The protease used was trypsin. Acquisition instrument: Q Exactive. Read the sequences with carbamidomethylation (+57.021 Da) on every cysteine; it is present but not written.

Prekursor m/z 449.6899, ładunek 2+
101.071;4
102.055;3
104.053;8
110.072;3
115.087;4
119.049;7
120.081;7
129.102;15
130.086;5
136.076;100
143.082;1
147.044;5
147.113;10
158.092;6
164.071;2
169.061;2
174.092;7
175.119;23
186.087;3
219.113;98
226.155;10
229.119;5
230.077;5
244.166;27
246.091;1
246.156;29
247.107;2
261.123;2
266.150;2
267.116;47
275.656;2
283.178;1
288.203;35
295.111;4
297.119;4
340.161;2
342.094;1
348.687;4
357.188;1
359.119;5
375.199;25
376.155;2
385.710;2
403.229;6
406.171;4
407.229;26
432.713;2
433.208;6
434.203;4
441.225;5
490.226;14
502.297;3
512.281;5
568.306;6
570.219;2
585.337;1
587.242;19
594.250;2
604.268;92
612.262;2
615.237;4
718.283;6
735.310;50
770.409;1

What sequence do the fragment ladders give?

Neutral precursor mass: 897.365 Da, from m/z 449.6899 at charge 2+.

Take water plus a proton (19.018) as the start and read the y series from the C-terminus:
y1 175.119: +156.101 = R
y2 246.156: +71.037 = A
y3 375.199: +129.043 = E
y4 490.226: +115.027 = D
y5 604.268: +114.042 = N
y6 735.310: +131.042 = M
Mass difference, last y ion to MH+: 163.06 = Y

Match: YMNDEAR, calculated mass 897.365 Da.

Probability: 99%
Ion assignments: 102.055 -> E immonium, 104.053 -> M immonium, 136.076 -> Y immonium, 158.092 -> y_1-NH3, 175.119 -> y_1, 230.077 -> int ND, 246.091 -> int MN, 246.156 -> y_2, 267.116 -> a_2, 295.111 -> b_2, 357.188 -> y_3-H2O, 359.119 -> int NDE, 375.199 -> y_3, 490.226 -> y_4, 587.242 -> y_5-NH3, 604.268 -> y_5, 718.283 -> y_6-NH3, 735.310 -> y_6